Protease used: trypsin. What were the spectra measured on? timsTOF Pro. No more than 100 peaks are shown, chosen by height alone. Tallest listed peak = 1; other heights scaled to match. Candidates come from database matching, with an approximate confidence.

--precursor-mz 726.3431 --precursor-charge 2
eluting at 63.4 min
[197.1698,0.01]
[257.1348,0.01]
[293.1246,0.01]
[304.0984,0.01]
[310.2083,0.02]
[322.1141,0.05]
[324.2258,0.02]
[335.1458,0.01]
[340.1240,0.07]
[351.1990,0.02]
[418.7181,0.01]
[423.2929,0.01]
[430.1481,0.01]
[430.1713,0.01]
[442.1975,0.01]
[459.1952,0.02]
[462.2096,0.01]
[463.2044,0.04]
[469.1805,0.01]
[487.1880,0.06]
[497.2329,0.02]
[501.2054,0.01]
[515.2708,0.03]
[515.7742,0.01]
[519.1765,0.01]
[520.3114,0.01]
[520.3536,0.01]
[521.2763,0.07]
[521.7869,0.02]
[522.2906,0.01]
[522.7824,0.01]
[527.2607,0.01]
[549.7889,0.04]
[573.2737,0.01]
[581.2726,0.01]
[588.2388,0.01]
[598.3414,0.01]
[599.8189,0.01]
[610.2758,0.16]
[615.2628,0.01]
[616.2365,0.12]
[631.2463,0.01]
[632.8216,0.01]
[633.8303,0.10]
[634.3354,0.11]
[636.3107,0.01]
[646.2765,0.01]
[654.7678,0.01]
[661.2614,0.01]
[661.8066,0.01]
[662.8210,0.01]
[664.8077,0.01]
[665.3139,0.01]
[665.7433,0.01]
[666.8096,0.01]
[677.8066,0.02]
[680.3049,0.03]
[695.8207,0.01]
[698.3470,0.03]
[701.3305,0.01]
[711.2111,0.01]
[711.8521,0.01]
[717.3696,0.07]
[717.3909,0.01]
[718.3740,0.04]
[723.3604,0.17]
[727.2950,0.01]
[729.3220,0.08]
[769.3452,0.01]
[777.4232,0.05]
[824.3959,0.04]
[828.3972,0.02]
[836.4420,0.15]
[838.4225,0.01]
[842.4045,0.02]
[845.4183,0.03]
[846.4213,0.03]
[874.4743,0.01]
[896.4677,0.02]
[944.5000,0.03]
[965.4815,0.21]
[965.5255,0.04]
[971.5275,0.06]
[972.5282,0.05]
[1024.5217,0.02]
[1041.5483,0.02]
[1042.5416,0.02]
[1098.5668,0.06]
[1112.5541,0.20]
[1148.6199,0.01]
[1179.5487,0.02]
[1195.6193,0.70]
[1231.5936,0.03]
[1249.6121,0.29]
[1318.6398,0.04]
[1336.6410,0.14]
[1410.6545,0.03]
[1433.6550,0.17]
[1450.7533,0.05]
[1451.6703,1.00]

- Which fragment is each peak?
  1451.6703: parent, 1249.6121: y9, 965.4815: y7, 1112.5541: y8, 723.3604: y5, 610.2758: y4, 836.4420: y6, 1336.6410: y10, 616.2365: b5, 729.3220: b6, 340.1240: b3, 487.1880: b4, 322.1141: b3-H2O, 1318.6398: y10-H2O, 824.3959: b7-H2O, 463.2044: y3, 1231.5936: y9-H2O, 842.4045: b7, 459.1952: a4, 588.2388: a5, 501.2054: internal SHFE, 527.2607: internal HFEL, 418.7181: y6^2, 335.1458: y2, 469.1805: b4-H2O

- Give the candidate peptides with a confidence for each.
  DSHFELLFQC[Carbamidomethyl]R, high
Likely interfering peptide: LAAPGPVQGWEGIR, charge 2, m/z 725.89; its peaks: 717.3696: y6, 845.4183: y7, 1041.5483: y9, 1098.5668: y10, 1195.6193: y11